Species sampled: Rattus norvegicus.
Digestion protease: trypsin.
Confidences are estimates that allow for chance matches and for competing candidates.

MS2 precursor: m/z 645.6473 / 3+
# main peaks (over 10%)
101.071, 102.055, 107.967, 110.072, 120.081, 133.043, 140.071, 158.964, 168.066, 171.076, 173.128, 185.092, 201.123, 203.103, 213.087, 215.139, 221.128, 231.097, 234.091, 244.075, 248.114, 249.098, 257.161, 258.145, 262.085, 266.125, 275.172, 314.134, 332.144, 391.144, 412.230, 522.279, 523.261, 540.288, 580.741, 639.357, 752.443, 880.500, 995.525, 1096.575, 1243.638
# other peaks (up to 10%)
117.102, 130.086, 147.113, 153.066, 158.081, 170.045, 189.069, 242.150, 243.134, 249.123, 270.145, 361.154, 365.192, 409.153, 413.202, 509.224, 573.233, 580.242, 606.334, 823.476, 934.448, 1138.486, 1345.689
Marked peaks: 101.071 imm Q, 102.055 imm E, 110.072 imm H, 120.081 imm F, 130.086 y1-NH3, 133.043 imm C(cam), 147.113 y1, 173.128 int(TV-CO), 201.123 int(TV), 203.103 a2, 213.087 b2-H2O, 221.128 int(TF-CO), 231.097 b2, 234.091 int(C[Carbamidomethyl]T-CO), 242.150 int(GAL), 244.075 int(C[Carbamidomethyl]T-H2O), 249.123 int(TF), 257.161 y2-H2O, 258.145 y2-NH3, 262.085 int(C[Carbamidomethyl]T), 266.125 int(QH), 275.172 y2, 314.134 b3-H2O, 332.144 b3, 361.154 int(TVC[Carbamidomethyl]), 365.192 int(VQH), 391.144 int(C[Carbamidomethyl]TF-H2O), 409.153 int(C[Carbamidomethyl]TF), 412.230 y3, 413.202 b4-H2O, 522.279 y4-H2O, 523.261 y4-NH3, 540.288 y4, 573.233 b5-H2O, 639.357 y5, 752.443 y6, 823.476 y7, 880.500 y8, 995.525 y9, 1096.575 y10, 1243.638 y11
ID: TETVC[Carbamidomethyl]TFTDGALVQHQK [secure]
Calculated monoisotopic mass: 1933.9204 Da; Precursor error: -0.2 ppm; Matched intensity: 70%; Cleavages seen: 13 of 16; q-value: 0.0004; Protein match: Fatty acid-binding protein 5 (Fabp5, P55053)